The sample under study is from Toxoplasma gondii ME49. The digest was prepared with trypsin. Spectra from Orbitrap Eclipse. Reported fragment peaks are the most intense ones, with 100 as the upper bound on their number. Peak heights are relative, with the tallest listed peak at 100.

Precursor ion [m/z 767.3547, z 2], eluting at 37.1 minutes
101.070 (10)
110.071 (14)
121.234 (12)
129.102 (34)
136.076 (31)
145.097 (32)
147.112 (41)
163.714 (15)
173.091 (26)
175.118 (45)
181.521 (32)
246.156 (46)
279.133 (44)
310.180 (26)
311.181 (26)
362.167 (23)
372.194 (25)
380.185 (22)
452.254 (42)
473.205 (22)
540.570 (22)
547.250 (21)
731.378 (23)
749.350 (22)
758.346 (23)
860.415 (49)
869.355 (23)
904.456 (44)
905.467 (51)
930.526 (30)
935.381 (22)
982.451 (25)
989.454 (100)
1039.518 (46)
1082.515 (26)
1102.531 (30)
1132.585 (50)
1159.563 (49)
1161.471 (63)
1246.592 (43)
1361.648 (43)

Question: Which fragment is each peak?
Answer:
- y1 +R, 175.118
- y6, 731.378
- y7 +E, 860.415
- y8 +E, 989.454
- y9 +L, 1102.531
- y10 +G, 1159.563
- y11 +S, 1246.592
- b2 +TA, 173.091
- a2, 145.097
- p-H2O++, 758.346
- immonium Q, 101.070

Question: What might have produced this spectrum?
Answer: TADSGLEEEAQVER (99%)

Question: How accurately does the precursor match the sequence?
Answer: Calc. m/z 767.3550, error -0.4 ppm.

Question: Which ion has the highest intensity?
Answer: Peak at m/z 989.454, assigned y8: the last 8 residues (EEEAQVER), charge 1+.